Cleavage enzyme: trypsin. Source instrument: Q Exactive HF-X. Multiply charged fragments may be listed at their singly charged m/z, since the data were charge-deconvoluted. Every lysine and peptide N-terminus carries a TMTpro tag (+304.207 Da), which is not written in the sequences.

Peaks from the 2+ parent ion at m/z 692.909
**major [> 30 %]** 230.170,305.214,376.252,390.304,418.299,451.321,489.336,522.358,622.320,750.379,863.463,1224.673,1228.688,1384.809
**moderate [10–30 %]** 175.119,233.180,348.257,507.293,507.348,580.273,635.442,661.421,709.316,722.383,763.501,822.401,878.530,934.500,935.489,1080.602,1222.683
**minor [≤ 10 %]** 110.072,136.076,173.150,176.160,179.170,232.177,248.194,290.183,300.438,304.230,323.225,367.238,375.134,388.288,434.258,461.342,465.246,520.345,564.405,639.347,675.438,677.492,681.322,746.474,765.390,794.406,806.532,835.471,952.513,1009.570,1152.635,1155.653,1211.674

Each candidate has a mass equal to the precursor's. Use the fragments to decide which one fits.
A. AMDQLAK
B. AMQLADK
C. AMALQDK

The answer is AMDQLAK, option A.

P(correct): 0.99
Assigned peaks:
305.214	tag ion
348.257	a1
375.134	int. MDQ
376.252	b1
451.321	y1
507.293	b2
522.358	y2
622.320	b3
635.442	y3
722.383	a4
746.474	y4-NH3
750.379	b4
763.501	y4
835.471	a5
863.463	b5
878.530	y5
934.500	b6
1009.570	y6
1384.809	p